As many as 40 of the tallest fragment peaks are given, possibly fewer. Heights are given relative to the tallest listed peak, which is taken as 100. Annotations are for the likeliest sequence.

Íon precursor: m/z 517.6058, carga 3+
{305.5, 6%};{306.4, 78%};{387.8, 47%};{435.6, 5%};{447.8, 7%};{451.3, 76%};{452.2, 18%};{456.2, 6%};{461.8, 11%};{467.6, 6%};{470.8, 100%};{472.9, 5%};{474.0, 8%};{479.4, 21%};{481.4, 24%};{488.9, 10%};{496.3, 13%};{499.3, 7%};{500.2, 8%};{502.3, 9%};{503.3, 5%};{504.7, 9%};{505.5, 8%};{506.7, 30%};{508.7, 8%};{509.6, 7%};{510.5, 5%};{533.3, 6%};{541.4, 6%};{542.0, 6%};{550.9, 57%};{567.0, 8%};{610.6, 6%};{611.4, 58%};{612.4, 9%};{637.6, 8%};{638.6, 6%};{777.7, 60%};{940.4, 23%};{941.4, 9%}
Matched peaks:
* 451.3 = y1
* 611.4 = y2
* 306.4 = y2++
* 387.8 = y3++
* 533.3 = b2
* 940.4 = b5
* 470.8 = b5++
* 550.9 = b6++
* 461.8 = b5-H2O++
* 505.5 = a2
* 612.4 = y2 M+1
* 941.4 = b5 M+1
Candidate sequences:
* [TMTpro]-EVDEYC[Carbamidomethyl]K[TMTpro] (0.95)
Elemental formula: C55[13C]14H109N11[15N]4O22S | Precursor error: +0.8 ppm | Explained intensity: 60% | Bond coverage: 4 of 6 | Organism: Mus musculus | Neutral mass: 1549.796 Da | Order not shown by the fragments: E1-V2, D3-E4

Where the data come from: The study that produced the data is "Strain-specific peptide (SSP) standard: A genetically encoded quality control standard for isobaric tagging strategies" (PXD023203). The biological material was derived from Mus musculus. Sample details: material: liver; mixed channels: liver from 8 mouse strains (129S1/SvImJ, A/J, C57BL/6J, CAST/EiJ, NOD/ShiLtJ, NZO/HlLtJ, PWK/PhJ, WSB/EiJ). Proteolysis was carried out with trypsin. The instrument was Orbitrap Eclipse, and the fragmentation method was CID. Fragment tolerance: 0.5 m/z.